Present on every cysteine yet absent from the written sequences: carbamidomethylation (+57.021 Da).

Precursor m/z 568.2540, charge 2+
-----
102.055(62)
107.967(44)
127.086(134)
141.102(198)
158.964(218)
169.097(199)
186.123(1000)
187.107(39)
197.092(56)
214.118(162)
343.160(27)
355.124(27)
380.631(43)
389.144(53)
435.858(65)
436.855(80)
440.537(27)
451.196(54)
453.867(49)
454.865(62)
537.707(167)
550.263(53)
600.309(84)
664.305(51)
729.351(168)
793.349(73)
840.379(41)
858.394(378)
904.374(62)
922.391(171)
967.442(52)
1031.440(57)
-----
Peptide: NVEENVREM[Oxidation] 99%
PTMs: oxidation on M9
Chemical formula: C44H74N14O19S
Precursor error: -3.6 ppm
Measured neutral mass: 1134.493 Da
Assignments: 102.055 (immonium E), 186.123 (a2), 197.092 (b2-NH3), 214.118 (b2), 343.160 (b3), 451.196 (y3), 550.263 (y4), 600.309 (y5-CH4SO), 664.305 (y5), 729.351 (y6-CH4SO), 793.349 (y6), 858.394 (y7-CH4SO), 904.374 (y7-H2O), 922.391 (y7)

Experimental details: The analysed material came from Rattus norvegicus. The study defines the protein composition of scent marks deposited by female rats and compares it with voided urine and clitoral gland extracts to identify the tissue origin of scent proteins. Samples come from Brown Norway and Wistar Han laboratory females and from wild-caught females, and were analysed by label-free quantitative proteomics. Scent marks, urine or clitoral gland extracts diluted in 25 mM ammonium bicarbonate, in-solution trypsin digestion; nanoLC C18 (50 cm) 3-40% acetonitrile gradient, Q Exactive or Q Exactive HF, DDA top-10 HCD, label-free quantification. Proteolytic enzyme: trypsin.